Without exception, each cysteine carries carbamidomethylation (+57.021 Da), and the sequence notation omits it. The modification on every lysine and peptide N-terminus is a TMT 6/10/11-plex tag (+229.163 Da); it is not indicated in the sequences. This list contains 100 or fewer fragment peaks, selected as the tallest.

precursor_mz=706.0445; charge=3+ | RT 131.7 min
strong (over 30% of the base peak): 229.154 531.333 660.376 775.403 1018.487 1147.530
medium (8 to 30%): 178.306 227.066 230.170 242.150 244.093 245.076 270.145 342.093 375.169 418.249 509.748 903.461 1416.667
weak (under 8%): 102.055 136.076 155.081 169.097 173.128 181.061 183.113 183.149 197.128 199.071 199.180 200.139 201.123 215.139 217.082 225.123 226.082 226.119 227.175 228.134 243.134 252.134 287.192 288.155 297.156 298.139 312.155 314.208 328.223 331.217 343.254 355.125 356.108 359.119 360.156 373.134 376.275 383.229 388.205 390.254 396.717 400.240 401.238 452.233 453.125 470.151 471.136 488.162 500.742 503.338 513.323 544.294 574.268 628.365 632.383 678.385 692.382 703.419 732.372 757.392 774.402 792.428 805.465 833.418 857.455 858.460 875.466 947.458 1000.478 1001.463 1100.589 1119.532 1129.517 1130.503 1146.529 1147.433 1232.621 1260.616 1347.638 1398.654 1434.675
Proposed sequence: TSIEDQDELSSLLQVPL (prob. 0.99)
PTMs: only the fixed ones
Formula: C89[13C]4H155N20[15N]O34
Calculated monoisotopic mass: 2115.1150 Da
Bond coverage: 13 of 16
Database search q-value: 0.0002
Protein: Eukaryotic translation initiation factor 6 (Eif6, O55135)
Observed mass: 2115.112 Da
Order taken from the database: L12-Q14, P16-L17
Fragment assignments: 229.154 y2; 660.376 b4; 1147.530 b8; 775.403 b5; 1018.487 b7; 531.333 b3; 903.461 b6; 418.249 b2; 245.076 internal-ED; 230.170 whole tag; 244.093 internal-DQ; 242.150 internal-LQ; 270.145 internal-LSS-H2O; 227.066 internal-ED-H2O; 1416.667 b11-H2O; 359.119 internal-DQD; 503.338 a3; 1260.616 b9; 201.123 internal-SI; 288.155 internal-LSS; 1119.532 a8; 331.217 b1; 632.383 a4; 513.323 b3-H2O; 355.125 internal-EDQ-H2O; 757.392 b5-H2O; 1130.503 b8-NH3; 328.223 y3; 401.238 internal-LSSL; 875.466 a6; 1001.463 b7-NH3; 199.180 internal-LL-CO; 197.128 internal-VP; 488.162 internal-EDQD; 183.113 internal-SI-H2O; 1000.478 b7-H2O; 225.123 internal-IE-H2O; 217.082 internal-ED-CO; 1129.517 b8-H2O; 173.128 internal-SI-CO; 400.240 b2-H2O; 243.134 internal-IE; 1232.621 a9; 314.208 internal-SLL; 390.254 a2; 200.139 internal-QV-CO; 1347.638 b10; 1434.675 b11; 227.175 internal-LL; 228.134 internal-QV; 373.134 internal-EDQ; 102.055 immonium E; 215.139 internal-IE-CO

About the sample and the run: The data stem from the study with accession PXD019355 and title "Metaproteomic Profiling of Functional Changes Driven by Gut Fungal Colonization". The sample originates from Mus musculus. Experimental condition: material: jejunal tissue. Digestion protease: trypsin. Run on Orbitrap Fusion Lumos, fragmented with HCD.